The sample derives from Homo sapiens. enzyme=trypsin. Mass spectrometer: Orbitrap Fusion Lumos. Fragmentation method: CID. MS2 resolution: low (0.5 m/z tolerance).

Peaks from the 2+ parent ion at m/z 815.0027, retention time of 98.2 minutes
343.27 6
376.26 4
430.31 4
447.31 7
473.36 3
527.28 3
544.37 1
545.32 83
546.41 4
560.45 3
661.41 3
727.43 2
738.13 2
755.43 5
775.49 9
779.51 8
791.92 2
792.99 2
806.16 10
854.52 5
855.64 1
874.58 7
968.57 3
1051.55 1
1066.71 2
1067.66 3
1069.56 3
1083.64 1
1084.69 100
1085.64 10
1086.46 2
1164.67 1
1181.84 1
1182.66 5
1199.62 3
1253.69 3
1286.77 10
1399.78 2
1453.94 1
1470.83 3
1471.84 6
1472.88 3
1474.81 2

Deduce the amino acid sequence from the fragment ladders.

A precursor at m/z 815.0027 with charge 2+ means a neutral mass of 1627.991 Da.

Reading the y ions from the C-terminus, with water plus a proton (19.018) as the start:
y1 376.26: +357.24 = K(+229.16)
y2 447.31: +71.05 = A
y3 560.45: +113.14 = L/I
y4 661.41: +100.96 = T
y5 775.49: +114.08 = N
y6 874.58: +99.09 = V
y8 1084.69: +210.11 = a gap that may be L/I + P (this step gives no order)
y9 1199.62: +114.93 = D
y10 1286.77: +87.15 = S
Mass difference, last y ion to MH+: 342.23 = L/I with the terminal +229.16

b-ion ladder, read starting at the N-terminus, from a single proton (1.007):
b1 343.27: +342.26 = L/I with the terminal +229.16
b3 545.32: +202.05 = a gap that may be A + M, or D + S, or T + T (this step gives no order)
b5 755.43: +210.11 = a gap that may be L/I + P (this step gives no order)
b6 854.52: +99.09 = V
b7 968.57: +114.05 = N
b8 1069.56: +100.99 = T
b10 1253.69: +184.13 = a gap that may be A + L/I, or P + S (this step gives no order)
How far from the last b ion to MH+ minus water? 357.30 = K(+229.16)

Result: [TMT6plex]-LSD{210.11}VNTLAK[TMT6plex], incomplete where a mass is shown. L = Leu or Ile.

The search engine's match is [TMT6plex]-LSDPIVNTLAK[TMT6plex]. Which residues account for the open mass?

210.11: PI, 210.137 by calculation
Its calculated mass is 1627.991 Da, and the precursor gives 1627.991.

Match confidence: confident, 99%
Peak assignments:
mz,ion
343.27,b1
376.26,y1
447.31,y2
527.28,b3-H2O
545.32,b3
546.41,b3 isotope
560.45,y3
661.41,y4
727.43,a5
755.43,b5
775.49,y5
806.16,precursor-H2O^2+
854.52,b6
855.64,b6 isotope
874.58,y6
968.57,b7
1051.55,b8-H2O
1066.71,y8-H2O
1067.66,y8-NH3
1069.56,b8
1084.69,y8
1085.64,y8 isotope
1164.67,b9-H2O
1199.62,y9
1253.69,b10
1286.77,y10